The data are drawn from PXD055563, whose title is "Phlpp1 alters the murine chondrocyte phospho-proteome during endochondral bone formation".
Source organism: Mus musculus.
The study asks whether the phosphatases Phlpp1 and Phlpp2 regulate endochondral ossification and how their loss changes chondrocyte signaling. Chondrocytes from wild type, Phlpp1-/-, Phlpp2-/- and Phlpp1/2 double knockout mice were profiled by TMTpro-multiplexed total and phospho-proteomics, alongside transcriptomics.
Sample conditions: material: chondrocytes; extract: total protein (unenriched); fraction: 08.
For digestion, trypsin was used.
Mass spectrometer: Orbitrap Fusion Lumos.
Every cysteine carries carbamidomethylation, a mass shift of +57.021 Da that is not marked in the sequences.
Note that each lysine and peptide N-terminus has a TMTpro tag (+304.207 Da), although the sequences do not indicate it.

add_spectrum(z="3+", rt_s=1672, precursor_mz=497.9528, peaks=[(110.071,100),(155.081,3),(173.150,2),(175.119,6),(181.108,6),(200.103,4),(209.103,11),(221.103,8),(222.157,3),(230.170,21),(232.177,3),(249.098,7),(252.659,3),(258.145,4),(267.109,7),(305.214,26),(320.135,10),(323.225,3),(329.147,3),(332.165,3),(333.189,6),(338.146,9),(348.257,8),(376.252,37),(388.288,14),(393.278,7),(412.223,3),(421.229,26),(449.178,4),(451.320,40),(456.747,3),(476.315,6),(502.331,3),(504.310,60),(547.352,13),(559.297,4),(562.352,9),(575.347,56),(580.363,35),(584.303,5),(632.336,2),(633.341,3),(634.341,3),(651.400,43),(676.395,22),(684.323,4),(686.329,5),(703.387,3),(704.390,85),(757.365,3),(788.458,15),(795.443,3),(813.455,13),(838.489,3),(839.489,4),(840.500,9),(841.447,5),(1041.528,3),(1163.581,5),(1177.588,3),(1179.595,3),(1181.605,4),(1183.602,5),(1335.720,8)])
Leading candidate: AQAEHAEK
Posterior probability: 0.99
Alternative assignments: -
Modifications: only the fixed ones | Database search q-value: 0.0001 | Protein: Bromodomain-containing protein 4 (Brd4, Q9ESU6) | Observed mass: 1490.837 Da
Fragment assignments: Imm-H at 110.07, b4 at 704.39, b2 at 504.31, b3 at 575.35, y3 at 651.40, y1 at 451.32, b1 at 376.25, y2 at 580.36, tag ion at 305.21, b5 2+ at 421.23, a4 at 676.40, y4 at 788.46, a3 at 547.35, a5 at 813.46, int HA at 209.10, int AEH-H2O at 320.14, int AEH at 338.15, y2-H2O at 562.35, a1 at 348.26, int EH at 267.11, int EH-H2O at 249.10, a2 at 476.32, int HA-CO at 181.11, b5 at 841.45, int QA at 200.10, b6 2+ at 456.75, b7 at 1041.53, b5-H2O 2+ at 412.22, int QAE at 329.15